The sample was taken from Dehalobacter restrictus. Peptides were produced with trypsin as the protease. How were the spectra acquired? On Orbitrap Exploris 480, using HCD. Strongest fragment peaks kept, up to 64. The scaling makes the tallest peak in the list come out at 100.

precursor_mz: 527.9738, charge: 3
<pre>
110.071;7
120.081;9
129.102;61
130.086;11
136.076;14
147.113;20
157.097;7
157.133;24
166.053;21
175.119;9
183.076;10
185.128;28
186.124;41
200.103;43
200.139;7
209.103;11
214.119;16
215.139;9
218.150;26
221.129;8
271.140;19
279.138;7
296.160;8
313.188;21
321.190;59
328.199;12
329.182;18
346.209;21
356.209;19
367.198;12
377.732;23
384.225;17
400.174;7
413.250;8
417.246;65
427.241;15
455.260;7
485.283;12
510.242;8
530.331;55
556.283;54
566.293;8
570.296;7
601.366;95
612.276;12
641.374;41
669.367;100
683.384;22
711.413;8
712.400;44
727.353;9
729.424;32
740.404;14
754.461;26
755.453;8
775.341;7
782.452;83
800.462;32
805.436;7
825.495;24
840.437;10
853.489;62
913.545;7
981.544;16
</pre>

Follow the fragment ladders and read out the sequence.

The precursor m/z of 527.9738 at charge 3+ translates to a neutral mass of 1580.900 Da.

We read the y series from the C-terminus, starting from water plus a proton (19.018):
y1 147.113: +128.095 = K
y2 218.150: +71.037 = A
y3 346.209: +128.059 = Q
y4 417.246: +71.037 = A
y5 530.331: +113.085 = L/I
y6 601.366: +71.035 = A
y7 729.424: +128.058 = Q
y8 800.462: +71.038 = A
y9 913.545: +113.083 = L/I
Beyond the last y ion, up to the whole peptide (MH+): 668.36 = a gap, left open

b series | from N-terminus | start H+ (1.007):
b(n) 157.097: +156.090 = possibly R, or G + V
b(n) 271.140: +114.043 = N
b(n) 427.241: +156.101 = R
b(n) 556.283: +129.042 = E
b(n) 669.367: +113.084 = L/I
b(n) 782.452: +113.085 = L/I
b(n) 853.489: +71.037 = A
b(n) 981.544: +128.055 = Q

That gives [156.090]NRELLAQALAQAK; these steps do not settle the rest. L stands for leucine or isoleucine, which have the same mass.

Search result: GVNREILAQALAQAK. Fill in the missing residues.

The gap of 156.090 is GV, calculated 156.090.
Calculated mass 1580.900 Da; observed 1580.900 Da.

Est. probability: 99%
Peak identities: a2 at 129.10 | y1-NH3 at 130.09 | y1 at 147.11 | b2 at 157.10 | int. LA-CO at 157.13 | int. LA at 185.13 | int. VN-CO at 186.12 | int. AQ at 200.10 | y2-H2O at 200.14 | int. VN at 214.12 | y2 at 218.15 | b3 at 271.14 | int. LAQ at 313.19 | y3-H2O at 328.20 | y3-NH3 at 329.18 | y3 at 346.21 | int. LAQA at 384.23 | y4 at 417.25 | b4 at 427.24 | y5 at 530.33 | b5 at 556.28 | y6 at 601.37 | a6 at 641.37 | b6 at 669.37 | y7-NH3 at 712.40 | y7 at 729.42 | a7 at 754.46 | b7 at 782.45 | y8 at 800.46 | a8 at 825.50 | b8 at 853.49 | y9 at 913.55 | b9 at 981.54